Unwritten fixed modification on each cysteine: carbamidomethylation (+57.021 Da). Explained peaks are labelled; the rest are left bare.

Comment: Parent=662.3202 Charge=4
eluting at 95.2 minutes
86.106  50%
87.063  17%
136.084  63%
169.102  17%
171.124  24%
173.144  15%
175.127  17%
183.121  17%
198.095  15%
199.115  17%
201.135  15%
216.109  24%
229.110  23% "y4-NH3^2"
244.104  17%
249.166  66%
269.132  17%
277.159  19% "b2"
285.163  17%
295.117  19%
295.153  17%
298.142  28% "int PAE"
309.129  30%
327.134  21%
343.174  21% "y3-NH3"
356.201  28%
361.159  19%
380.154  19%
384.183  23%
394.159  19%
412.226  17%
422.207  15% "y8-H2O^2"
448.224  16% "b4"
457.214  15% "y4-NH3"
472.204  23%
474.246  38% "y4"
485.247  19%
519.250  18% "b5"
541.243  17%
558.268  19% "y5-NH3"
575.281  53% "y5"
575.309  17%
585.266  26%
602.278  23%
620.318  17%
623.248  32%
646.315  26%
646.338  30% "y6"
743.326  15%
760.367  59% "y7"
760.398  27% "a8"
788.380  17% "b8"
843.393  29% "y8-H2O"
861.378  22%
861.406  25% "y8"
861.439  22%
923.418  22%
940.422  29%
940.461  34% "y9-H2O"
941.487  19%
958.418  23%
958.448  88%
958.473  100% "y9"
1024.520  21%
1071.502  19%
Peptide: YLGNATPAENGGNTTNLPTNATNNAR 90%
Modifications: none
Calculated mass: 2645.2430 Da
Share of listed intensity explained: 35%
Bonds covered: 10 of 25
Species: Helicobacter pylori
Measured neutral mass: 2645.252 Da

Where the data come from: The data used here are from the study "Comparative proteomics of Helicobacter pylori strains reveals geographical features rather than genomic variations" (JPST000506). The sample: organism: Helicobacter pylori. The sample was digested using trypsin.